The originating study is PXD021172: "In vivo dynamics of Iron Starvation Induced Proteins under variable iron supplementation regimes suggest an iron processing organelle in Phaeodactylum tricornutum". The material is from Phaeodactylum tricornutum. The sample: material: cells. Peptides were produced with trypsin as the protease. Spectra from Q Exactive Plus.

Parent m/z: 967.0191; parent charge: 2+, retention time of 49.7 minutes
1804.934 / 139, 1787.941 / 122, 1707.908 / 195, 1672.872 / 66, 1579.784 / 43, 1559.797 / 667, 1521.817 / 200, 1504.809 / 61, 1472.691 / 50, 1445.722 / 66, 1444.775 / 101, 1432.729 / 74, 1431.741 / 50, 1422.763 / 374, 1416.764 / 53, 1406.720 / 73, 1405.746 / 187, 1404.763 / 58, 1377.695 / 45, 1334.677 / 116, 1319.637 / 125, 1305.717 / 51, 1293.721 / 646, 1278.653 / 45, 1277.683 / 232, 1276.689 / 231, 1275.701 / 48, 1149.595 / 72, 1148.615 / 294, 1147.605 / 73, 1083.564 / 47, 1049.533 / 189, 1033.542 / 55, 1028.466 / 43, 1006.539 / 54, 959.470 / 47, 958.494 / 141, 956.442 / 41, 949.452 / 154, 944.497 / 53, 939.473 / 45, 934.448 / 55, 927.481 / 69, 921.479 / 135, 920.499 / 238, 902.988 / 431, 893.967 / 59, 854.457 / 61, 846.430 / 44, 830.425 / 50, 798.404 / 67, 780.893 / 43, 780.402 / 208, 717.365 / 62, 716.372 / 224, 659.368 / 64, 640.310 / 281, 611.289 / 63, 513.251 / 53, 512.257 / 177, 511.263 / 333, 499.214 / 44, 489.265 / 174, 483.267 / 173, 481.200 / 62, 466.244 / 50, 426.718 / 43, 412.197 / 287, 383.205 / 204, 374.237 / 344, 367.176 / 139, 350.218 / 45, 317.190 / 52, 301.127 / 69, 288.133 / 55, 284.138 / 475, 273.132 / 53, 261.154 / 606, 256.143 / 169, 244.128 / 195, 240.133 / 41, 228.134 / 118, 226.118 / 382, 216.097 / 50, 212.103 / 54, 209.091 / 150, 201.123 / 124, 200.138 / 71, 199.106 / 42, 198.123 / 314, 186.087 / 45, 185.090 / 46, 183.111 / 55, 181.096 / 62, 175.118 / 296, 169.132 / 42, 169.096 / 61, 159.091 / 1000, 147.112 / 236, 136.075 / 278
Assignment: (+57.02)-APWVEPLRGPNGLDINK, 0.85
Modifications: carbamidomethylation on the N-terminus; Theoretical neutral mass: 1932.0217 Da; Mass error: +1.0 ppm; Intensity explained: 66%; Cleavages seen: 11 of 16; Protein: Photosystem II CP43 reaction center protein (psbC, A0A6B9XQU0)
Fragment assignments:
* 147.112 = y_1+
* 261.154 = y_2+
* 374.237 = y_3+
* 489.265 = y_4+
* 659.368 = y_6+
* 927.481 = y_9+
* 1293.721 = y_12+
* 1422.763 = y_13+
* 1521.817 = y_14+
* 1707.908 = y_15+
* 854.457 = y_15++
* 902.988 = y_16++
* 226.118 = b_2+
* 412.197 = b_3+
* 511.263 = b_4+
* 640.310 = b_5+
* 1006.539 = b_8+
* 1444.775 = b_13+
* 1559.797 = b_14+
* 780.402 = b_14++
* 1672.872 = b_15+
* 893.967 = b_16++
* 244.128 = y_2-NH3+
* 1275.701 = y_12-H2O+
* 1276.689 = y_12-NH3+
* 1404.763 = y_13-H2O+
* 1405.746 = y_13-NH3+
* 1504.809 = y_14-NH3+
* 1787.941 = y_16-NH3+
* 198.123 = a_2+
* 483.267 = a_4+
* 1416.764 = a_13+
* 958.494 = p-NH3++
* 200.138 = int IN-CO
* 212.103 = int PN
* 228.134 = int IN
* 256.143 = int PW-CO
* 284.138 = int PW
* 383.205 = int PWV
* 159.091 = immonium W
* 1277.683 = y_12-NH3+ 13C